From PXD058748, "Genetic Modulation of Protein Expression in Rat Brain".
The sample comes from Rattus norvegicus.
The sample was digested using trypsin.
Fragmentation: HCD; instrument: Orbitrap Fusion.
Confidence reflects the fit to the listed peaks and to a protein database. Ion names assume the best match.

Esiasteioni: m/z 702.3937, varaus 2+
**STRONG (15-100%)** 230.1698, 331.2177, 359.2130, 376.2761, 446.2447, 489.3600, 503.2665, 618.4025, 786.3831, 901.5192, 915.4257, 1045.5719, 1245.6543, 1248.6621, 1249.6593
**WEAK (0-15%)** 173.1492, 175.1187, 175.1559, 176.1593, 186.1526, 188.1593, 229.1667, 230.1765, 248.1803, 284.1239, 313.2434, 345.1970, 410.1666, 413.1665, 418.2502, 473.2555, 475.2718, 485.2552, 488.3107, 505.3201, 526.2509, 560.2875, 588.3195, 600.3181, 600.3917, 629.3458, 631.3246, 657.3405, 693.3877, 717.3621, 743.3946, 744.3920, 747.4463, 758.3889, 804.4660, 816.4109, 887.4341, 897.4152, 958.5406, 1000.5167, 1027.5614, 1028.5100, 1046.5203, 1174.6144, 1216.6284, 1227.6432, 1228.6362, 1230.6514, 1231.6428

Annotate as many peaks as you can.
376.28 y1
489.36 y2
618.40 y3
747.45 y4
804.47 y5
901.52 y6
958.54 y7
1045.57 y8
359.21 b1
446.24 b2
503.27 b3
600.32 b4
657.34 b5
786.38 b6
915.43 b7
1028.51 b8
600.39 y3-H2O
1027.56 y8-H2O
485.26 b3-H2O
897.42 b7-H2O
331.22 a1
418.25 a2
475.27 a3
629.35 a5
758.39 a6
887.43 a7
1000.52 a8
693.39 parent-H2O++
284.12 internal PGE
413.17 internal PGEE
526.25 internal PGEEL
230.17 whole tag

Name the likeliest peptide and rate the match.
{"[TMT6plex]-ESGPGEELK[TMT6plex]": "99%"}